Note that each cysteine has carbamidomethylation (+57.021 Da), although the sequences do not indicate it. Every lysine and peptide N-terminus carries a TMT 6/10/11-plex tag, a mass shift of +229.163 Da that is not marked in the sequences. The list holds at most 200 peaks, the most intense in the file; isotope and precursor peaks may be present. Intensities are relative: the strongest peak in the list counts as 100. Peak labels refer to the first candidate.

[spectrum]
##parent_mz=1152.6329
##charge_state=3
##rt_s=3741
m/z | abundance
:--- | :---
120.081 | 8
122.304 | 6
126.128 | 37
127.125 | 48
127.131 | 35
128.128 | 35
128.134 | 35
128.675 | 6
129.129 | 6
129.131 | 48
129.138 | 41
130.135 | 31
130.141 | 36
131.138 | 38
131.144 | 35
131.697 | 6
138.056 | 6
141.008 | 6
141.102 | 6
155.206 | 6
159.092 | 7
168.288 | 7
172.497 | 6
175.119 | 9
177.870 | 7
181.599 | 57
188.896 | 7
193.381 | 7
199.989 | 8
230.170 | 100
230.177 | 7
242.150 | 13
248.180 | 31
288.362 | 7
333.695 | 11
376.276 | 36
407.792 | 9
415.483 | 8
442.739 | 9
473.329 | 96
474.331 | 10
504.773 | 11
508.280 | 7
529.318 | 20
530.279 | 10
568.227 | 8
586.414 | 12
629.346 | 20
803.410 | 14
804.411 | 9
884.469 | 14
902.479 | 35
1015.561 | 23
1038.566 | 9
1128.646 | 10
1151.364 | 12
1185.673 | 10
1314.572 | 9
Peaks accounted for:
ion	m/z
y1	376.276
y2	473.329
y3	586.414
b3	530.279
b4	629.346
b6	803.410
b7	902.479
b8	1015.561
b9	1128.646
b10	1185.673
b7-H2O	884.469
int(LGA)	242.150
intact tag	230.170
tag reporter	126.128
tag reporter	127.125
tag reporter	127.131
tag reporter	128.128
tag reporter	128.134
tag reporter	129.129
tag reporter	129.131
tag reporter	129.138
tag reporter	130.135
tag reporter	130.141
tag reporter	131.138
tag reporter	131.144
y2 isotope	474.331
b6 isotope	804.411
Possible peptides:
1. NEGVSSVLLGASNAEQLM[Oxidation]ENIGAIQVLPK [90%]
Formula: C144[13C]8H257N37[15N]2O49S | Intensity explained: 72% | Bonds covered: 10 of 28 | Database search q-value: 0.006 | Organism: Rattus norvegicus | Precursor neutral mass: 3454.877 Da | Order not shown by the fragments: N1-G3, A11-V26

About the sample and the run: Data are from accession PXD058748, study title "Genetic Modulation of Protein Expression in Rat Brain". Sampled organism(s): Rattus norvegicus. Conditions of this sample: material: whole brain. The peptides come from proteins digested with trypsin. These are HCD spectra acquired on Orbitrap Fusion.